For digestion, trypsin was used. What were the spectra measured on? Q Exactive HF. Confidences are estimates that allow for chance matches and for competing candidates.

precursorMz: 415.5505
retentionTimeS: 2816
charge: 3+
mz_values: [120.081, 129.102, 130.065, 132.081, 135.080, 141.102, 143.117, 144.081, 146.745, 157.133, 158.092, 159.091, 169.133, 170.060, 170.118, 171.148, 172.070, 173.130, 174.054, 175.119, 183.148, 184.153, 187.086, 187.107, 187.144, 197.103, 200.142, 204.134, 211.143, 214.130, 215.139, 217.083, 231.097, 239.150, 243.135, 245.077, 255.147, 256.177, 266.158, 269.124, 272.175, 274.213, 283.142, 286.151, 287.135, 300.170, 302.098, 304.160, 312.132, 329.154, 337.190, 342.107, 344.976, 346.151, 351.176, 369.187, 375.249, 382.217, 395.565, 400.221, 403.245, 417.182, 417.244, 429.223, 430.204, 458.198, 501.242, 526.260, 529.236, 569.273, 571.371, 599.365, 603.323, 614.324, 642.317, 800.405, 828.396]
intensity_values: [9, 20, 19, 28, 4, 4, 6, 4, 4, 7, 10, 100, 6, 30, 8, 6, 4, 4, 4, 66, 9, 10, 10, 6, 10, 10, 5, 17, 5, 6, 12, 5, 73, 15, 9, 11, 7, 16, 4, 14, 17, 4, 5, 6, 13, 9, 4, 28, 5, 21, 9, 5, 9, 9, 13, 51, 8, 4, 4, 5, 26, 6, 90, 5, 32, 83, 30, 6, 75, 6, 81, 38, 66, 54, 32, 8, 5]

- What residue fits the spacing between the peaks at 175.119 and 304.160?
  The observed gap, 129.041, agrees with the residue mass of glutamate (E), 129.043.

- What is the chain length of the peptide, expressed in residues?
  10 residues long.

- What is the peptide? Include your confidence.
  1. GRDEALWIER [99%]

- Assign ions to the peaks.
  158.092 is y1-NH3; 159.091 is imm. W; 175.119 is y1; 197.103 is b2-NH3; 214.130 is b2; 215.139 is internal IE-CO; 217.083 is internal DE-CO; 243.135 is internal IE; 245.077 is internal DE; 272.175 is internal LW-CO; 286.151 is y2-H2O; 287.135 is y2-NH3; 300.170 is internal LW; 304.160 is y2; 312.132 is b3-NH3; 329.154 is b3; 400.221 is y3-NH3; 417.244 is y3; 430.204 is a4; 458.198 is b4; 501.242 is a5; 529.236 is b5; 603.323 is y4; 614.324 is a6; 642.317 is b6; 800.405 is a7; 828.396 is b7

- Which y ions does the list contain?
  y1, y2, y3 and y4.

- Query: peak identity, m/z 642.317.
  m/z 642.317 = b6; the first 6 residues (GRDEAL), charge 1+.